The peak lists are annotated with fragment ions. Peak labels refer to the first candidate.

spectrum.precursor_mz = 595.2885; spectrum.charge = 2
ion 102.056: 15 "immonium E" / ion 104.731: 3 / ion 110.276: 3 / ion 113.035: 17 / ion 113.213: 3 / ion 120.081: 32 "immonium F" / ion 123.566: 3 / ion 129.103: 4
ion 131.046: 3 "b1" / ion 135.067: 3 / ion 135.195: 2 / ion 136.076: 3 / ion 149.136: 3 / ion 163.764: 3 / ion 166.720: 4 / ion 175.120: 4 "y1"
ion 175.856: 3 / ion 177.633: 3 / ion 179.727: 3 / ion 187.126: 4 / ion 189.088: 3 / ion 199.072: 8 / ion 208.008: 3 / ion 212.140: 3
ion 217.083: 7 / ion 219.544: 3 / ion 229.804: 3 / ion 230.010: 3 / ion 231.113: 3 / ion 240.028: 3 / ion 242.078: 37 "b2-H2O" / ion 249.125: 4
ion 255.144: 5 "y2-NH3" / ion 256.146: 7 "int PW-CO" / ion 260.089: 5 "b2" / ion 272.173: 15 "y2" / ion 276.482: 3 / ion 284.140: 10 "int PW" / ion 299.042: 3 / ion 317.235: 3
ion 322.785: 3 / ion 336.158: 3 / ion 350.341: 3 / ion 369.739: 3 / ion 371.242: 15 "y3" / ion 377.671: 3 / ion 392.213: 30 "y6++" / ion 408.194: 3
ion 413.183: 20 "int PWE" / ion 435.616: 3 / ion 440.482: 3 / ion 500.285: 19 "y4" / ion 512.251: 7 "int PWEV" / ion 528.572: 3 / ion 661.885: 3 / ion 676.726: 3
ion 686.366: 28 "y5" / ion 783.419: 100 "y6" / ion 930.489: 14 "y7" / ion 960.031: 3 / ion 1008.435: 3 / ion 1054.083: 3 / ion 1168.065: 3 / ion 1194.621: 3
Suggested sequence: [+43.0058]-SEFPWEVPR
Confidence in the match: 99%
Next best: none
Mods: carbamylation on the N-terminus
Molecular formula: C55H76N14O16
Error: +5.1 ppm
Share of listed intensity explained: 69%
Source protein: S-adenosylmethionine synthase isoform type-1 (MAT1A, Q00266)
Protein's organism: Homo sapiens
Measured neutral mass: 1188.562 Da

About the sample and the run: Origin (species): Homo sapiens. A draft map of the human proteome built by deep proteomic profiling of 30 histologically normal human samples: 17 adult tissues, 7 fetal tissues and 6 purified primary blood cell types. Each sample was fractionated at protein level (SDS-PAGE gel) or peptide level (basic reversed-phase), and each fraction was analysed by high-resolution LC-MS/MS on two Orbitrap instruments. Recorded for this sample: clinical group: histologically normal; time: adult; material: liver; extract: basic reversed-phase peptide fractionation; method: basic reversed-phase fractionation, LTQ Orbitrap Velos; fraction: 08. Protein cleavage by trypsin. Note that fragmentation was by HCD.